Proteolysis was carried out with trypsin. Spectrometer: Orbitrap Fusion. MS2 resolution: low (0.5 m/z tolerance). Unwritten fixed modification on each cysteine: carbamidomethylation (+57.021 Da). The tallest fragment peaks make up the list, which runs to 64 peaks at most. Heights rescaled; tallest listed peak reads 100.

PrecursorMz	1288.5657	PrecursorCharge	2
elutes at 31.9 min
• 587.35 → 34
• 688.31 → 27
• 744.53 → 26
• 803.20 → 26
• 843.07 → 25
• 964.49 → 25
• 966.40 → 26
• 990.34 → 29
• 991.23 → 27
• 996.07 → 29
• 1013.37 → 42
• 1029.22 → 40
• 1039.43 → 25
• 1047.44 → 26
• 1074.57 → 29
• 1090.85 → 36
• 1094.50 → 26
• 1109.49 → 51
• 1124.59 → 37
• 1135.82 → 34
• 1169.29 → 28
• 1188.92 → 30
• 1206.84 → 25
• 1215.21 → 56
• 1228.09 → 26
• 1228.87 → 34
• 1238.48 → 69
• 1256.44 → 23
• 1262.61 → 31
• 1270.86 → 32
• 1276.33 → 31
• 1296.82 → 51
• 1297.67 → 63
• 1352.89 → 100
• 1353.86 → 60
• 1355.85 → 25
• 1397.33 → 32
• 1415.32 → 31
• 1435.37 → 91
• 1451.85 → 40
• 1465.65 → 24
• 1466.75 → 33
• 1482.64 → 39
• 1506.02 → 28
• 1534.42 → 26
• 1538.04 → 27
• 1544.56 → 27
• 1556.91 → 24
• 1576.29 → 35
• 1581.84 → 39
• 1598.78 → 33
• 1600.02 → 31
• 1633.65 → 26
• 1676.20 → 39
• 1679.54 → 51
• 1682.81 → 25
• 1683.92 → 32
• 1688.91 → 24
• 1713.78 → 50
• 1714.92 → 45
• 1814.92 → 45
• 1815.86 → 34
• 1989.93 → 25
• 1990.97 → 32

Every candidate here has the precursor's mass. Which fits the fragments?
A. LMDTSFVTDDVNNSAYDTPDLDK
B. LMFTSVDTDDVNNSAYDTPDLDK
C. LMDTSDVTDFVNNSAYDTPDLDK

Answer: C

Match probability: 0.99
Fragment matches: 1352.89 y12 | 1238.48 y11 | 1353.86 y12 M+1 | 1109.49 y20^2+ | 1713.78 y15 | 1814.92 y16 | 1714.92 y15 M+1 | 1451.85 y13 | 1124.59 y10 | 587.35 y5 | 1815.86 y16 M+1 | 1598.78 y14 | 1990.97 b18 M+1 | 688.31 y6 | 803.20 y7 | 744.53 b7-18 | 966.40 y8 | 1989.93 b18